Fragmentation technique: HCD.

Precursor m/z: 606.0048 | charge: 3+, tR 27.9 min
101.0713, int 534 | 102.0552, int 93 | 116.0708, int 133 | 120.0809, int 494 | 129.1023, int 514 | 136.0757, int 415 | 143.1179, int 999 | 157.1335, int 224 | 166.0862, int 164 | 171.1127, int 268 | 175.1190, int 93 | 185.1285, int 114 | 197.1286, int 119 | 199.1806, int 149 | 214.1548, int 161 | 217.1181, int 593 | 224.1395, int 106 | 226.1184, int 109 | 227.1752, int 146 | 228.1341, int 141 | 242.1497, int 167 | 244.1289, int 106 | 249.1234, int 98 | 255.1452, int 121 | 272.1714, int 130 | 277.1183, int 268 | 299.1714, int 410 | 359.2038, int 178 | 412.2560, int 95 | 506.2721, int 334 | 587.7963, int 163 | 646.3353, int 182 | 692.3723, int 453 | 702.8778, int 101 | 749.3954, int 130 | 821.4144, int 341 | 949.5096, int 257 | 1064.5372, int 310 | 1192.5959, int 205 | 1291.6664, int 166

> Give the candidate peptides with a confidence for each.
GIQLIVQDKESVFSPR [confident, 99%]

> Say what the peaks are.
a2 at 143.1179, Q immonium at 101.0713, F immonium at 120.0809, y6 at 692.3723, b3 at 299.1714, y7 at 821.4144, y4 at 506.2721, y9 at 1064.5372, b2 at 171.1127, y8 at 949.5096, y10 at 1192.5959, y11(2+) at 646.3353, y3 at 359.2038, int(IQ) at 242.1497, y11 at 1291.6664, y10-H2O(2+) at 587.7963, int(IQ-CO) at 214.1548, int(LI-CO) at 199.1806, int(LI) at 227.1752, int(VQ) at 228.1341, y2 at 272.1714, y2-NH3 at 255.1452, int(DK) at 244.1289, y12(2+) at 702.8778, b4 at 412.2560, E immonium at 102.0552, y1 at 175.1190

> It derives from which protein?
Lysosome-associated membrane glycoprotein 3 (LAMP3, Q9UQV4), residues 243 to 258.

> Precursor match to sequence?
The calculated m/z is 606.0036, so the error is +1.9 ppm.

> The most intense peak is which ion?
The identity of the m/z 143.1179 peak is a2: the first 2 residues (GI), charge 1+, minus CO.

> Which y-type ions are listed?
y1, y2, y3, y4, y6, y7, y8, y9, y10, y11 and y12.